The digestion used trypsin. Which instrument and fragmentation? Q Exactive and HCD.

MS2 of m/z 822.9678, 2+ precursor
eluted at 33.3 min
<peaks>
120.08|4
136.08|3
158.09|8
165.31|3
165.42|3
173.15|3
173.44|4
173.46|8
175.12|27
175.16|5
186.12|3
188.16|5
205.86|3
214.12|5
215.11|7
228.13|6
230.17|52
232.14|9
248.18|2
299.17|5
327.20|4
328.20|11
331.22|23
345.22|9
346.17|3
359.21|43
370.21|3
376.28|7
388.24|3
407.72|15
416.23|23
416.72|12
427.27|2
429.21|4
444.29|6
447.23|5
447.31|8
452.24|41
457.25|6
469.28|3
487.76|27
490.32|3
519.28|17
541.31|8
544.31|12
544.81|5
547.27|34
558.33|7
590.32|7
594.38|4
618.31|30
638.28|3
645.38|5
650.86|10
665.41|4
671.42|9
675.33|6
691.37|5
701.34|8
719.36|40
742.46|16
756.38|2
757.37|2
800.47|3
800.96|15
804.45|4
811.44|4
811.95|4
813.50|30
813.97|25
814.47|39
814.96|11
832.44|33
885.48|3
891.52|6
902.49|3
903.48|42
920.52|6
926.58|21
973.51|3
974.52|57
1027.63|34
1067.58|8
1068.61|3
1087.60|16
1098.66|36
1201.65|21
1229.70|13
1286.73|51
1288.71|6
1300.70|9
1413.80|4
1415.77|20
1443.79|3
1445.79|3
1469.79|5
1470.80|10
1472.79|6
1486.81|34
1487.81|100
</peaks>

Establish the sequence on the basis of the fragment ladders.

Precursor m/z = 822.9678, charge = 2+, neutral mass = 1643.921 Da.

y fragments, read from the C-terminus, starting with one water and one proton (19.018):
y1 175.12: +156.10 = R
y2 232.14: +57.02 = G
y3 345.22: +113.08 = L/I
y4 444.29: +99.07 = V
y5 558.33: +114.04 = N
y6 671.42: +113.09 = L/I
y7 742.46: +71.04 = A
y8 813.50: +71.04 = A
y9 926.58: +113.08 = L/I
y10 1027.63: +101.05 = T
y11 1098.66: +71.03 = A
y12 1229.70: +131.04 = M
y13 1286.73: +57.03 = G
Step from the last y ion to MH+: 358.20 = E with the terminal +229.16

From the N-terminus, the b series, with one proton (1.007) as its origin:
b1 359.21: +358.20 = E with the terminal +229.16
b2 416.23: +57.02 = G
b3 547.27: +131.04 = M
b4 618.31: +71.04 = A
b5 719.36: +101.05 = T
b6 832.44: +113.08 = L/I
b7 903.48: +71.04 = A
b8 974.52: +71.04 = A
b9 1087.60: +113.08 = L/I
b10 1201.65: +114.05 = N
b11 1300.70: +99.05 = V
b12 1413.80: +113.10 = L/I
Step from the last b ion to MH+ less water: 213.12 = maybe G + R, or N + V; order not shown

It matches [TMT6plex]-EGMATLAALNVLGR, which is 1643.923 Da by calculation. The masses do not tell L from I, so that choice is not read from the ladders.

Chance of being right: 0.99
Fragment matches:
ion	m/z
y1	175.12
y2	232.14
y3	345.22
y4	444.29
y5	558.33
y6	671.42
y7	742.46
y8	813.50
y9	926.58
y10	1027.63
y11	1098.66
y12	1229.70
y13	1286.73
b1	359.21
b2	416.23
b3	547.27
b4	618.31
b5	719.36
b6	832.44
b7	903.48
b8	974.52
b9	1087.60
b10	1201.65
b11	1300.70
b12	1413.80
y1-17	158.09
y2-17	215.11
y3-17	328.20
y4-17	427.27
y5-17	541.31
b5-18	701.34
a1	331.22
a2	388.24
a3	519.28
a4	590.32
a5	691.37
a6	804.45
precursor-18^2	813.97
internal NV-28	186.12
internal NV	214.12
internal LN	228.13
internal ALN	299.17
internal LNV	327.20
internal AALN	370.21
cleaved tag	230.17
precursor-18^2 iso1	814.47